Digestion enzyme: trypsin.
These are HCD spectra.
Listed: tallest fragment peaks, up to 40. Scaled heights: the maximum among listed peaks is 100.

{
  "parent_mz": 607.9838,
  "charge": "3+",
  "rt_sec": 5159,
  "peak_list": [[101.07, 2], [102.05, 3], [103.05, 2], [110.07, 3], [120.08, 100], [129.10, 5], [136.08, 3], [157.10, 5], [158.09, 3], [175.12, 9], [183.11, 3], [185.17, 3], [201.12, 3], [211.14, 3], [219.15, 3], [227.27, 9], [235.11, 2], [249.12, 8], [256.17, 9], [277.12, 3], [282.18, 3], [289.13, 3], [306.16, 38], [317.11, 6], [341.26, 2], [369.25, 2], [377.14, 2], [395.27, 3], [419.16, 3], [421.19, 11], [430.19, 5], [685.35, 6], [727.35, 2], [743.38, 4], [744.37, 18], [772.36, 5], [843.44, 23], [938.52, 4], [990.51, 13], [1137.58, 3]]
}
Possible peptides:
1. VGVLSNDFFVN(-17.03)LLDMR, probability 40%
Observed mass: 1820.930 Da
Ions assigned: 175.12 -> y1+ +R; 306.16 -> y2+ +M; 421.19 -> y3+ +D; 744.37 -> y6+ +N(-17.03)LL; 843.44 -> y7+ +V; 990.51 -> y8+ +F; 1137.58 -> y9+ +F; 157.10 -> b2+ +VG; 256.17 -> b3+ +V; 369.25 -> b4+ +L; 685.35 -> b7+ +SND; 158.09 -> y1-NH3+; 289.13 -> y2-NH3+; 129.10 -> a2+; 341.26 -> a4+; 183.11 -> int(LS-H2O); 201.12 -> int(LS); 317.11 -> int(SND); 377.14 -> int(NDF); 430.19 -> int(LSND); 120.08 -> imm(F)